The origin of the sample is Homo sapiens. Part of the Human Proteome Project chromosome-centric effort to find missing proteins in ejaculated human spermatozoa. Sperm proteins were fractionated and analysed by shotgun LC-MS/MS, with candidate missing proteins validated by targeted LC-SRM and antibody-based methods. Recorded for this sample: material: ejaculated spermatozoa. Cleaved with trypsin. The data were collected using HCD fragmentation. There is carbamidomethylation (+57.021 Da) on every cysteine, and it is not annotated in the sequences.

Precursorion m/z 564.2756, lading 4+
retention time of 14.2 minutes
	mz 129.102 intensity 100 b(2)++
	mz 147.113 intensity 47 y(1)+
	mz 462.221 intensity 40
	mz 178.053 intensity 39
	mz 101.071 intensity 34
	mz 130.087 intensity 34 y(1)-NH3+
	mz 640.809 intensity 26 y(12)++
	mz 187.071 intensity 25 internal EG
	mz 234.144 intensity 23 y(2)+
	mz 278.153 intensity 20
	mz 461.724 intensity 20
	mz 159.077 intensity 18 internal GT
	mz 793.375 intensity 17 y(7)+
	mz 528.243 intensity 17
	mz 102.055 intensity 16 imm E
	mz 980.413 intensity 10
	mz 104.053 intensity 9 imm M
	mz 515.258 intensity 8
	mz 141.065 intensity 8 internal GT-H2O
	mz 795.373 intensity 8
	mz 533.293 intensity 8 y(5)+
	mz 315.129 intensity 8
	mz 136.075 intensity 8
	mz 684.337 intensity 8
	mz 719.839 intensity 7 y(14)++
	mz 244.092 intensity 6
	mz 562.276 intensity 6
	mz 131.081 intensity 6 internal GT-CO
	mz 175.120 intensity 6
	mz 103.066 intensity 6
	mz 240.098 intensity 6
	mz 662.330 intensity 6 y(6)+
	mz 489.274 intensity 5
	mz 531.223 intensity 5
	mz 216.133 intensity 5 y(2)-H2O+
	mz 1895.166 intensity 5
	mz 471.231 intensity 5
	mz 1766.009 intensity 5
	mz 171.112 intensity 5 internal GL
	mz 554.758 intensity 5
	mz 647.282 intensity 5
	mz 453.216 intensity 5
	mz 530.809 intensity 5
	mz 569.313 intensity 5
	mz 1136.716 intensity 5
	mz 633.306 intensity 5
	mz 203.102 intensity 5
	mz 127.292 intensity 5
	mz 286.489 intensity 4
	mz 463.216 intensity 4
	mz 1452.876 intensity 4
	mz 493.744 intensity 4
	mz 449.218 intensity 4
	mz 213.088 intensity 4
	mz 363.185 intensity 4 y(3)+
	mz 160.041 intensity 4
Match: KKIDESDGTSANSKMEGLESK, fairly high, 90%
Mods: none
Elemental formula: C91H156N26O38S
Monoisotopic mass: 2253.0795 Da
Share of listed intensity explained: 51%
Backbone bonds with an ion: 9 of 20
Source protein: Cylicin-1 (CYLC1, P35663)
Protein positions: 556-576